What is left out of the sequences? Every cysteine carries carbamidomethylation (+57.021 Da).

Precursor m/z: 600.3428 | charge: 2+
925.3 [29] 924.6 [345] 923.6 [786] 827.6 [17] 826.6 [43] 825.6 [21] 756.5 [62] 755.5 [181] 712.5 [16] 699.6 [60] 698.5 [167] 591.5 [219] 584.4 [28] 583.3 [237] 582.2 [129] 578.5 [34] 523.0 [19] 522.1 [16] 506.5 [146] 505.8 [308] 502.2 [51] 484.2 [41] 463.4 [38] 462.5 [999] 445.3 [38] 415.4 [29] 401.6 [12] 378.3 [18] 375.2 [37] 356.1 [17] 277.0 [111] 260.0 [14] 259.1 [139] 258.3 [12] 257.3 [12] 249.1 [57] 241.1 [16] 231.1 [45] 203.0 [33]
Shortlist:
1. [Acetyl]-FSPAGPILSIR - fairly confident, 85%
Mods: acetylation on the N-terminus
Calculated monoisotopic mass: 1198.6710 Da
Explained intensity: 89%
Bonds covered: 7 of 10
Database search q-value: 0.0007
Peak identities:
249.1 → a2
259.1 → b2-H2O
277.0 → b2
375.2 → y3
445.3 → b4
462.5 → y9 2+
484.2 → b5-H2O
502.2 → b5
505.8 → y10 2+
582.2 → b6-NH3
583.3 → y5-H2O
591.5 → prec-H2O 2+
698.5 → y6
699.6 → y6 M+1
712.5 → b7
755.5 → y7
756.5 → y7 M+1
825.6 → b8
826.6 → y8
827.6 → y8 M+1
923.6 → y9
924.6 → y9 M+1

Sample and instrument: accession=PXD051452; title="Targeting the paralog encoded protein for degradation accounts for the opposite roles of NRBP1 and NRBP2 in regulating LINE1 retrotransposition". In terms of species, the sample is from Homo sapiens. Recorded for this sample: strain: MCF-7; material: cells; extract: immunoprecipitate, in-gel trypsin digest. Protease: trypsin. The fragment scans are low resolution (about ±0.5 m/z).